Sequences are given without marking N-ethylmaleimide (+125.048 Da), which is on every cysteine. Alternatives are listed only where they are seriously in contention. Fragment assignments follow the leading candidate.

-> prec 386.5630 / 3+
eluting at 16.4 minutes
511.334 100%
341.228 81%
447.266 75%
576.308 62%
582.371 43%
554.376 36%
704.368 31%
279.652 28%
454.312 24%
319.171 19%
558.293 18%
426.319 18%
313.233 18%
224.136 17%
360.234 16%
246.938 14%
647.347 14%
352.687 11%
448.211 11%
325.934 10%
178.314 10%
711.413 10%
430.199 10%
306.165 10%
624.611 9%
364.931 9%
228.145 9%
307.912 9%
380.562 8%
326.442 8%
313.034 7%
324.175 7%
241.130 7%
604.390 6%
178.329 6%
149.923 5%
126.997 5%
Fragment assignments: 360.234 (y3 +GRK) | 447.266 (y4 +S) | 224.136 (y4(2+)) | 576.308 (y5 +E) | 647.347 (y6 +A) | 324.175 (y6(2+)) | 704.368 (y7 +G) | 352.687 (y7(2+)) | 228.145 (b2 +RA) | 341.228 (b3 +L) | 454.312 (b4 +L) | 511.334 (b5 +G) | 582.371 (b6 +A) | 711.413 (b7 +E) | 558.293 (y5-18) | 279.652 (y5-18(2+)) | 313.233 (a3) | 426.319 (a4) | 554.376 (a6) | 380.562 (prec-18(3+))
First choice: RALLGAESGRK
Probability: 0.99
Modifications: none; Formula: C48H88N18O15; Mass error: -0.4 ppm; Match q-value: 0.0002; Measured neutral mass: 1156.667 Da

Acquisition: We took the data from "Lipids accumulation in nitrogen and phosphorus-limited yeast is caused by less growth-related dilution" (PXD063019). The study covers Yarrowia lipolytica and Rhodotorula toruloides. Sample details: strain: IFO0880; material: cells; method: label-free data-dependent acquisition, Orbitrap Fusion Lumos. Protease for the digest: trypsin. Acquired with HCD fragmentation.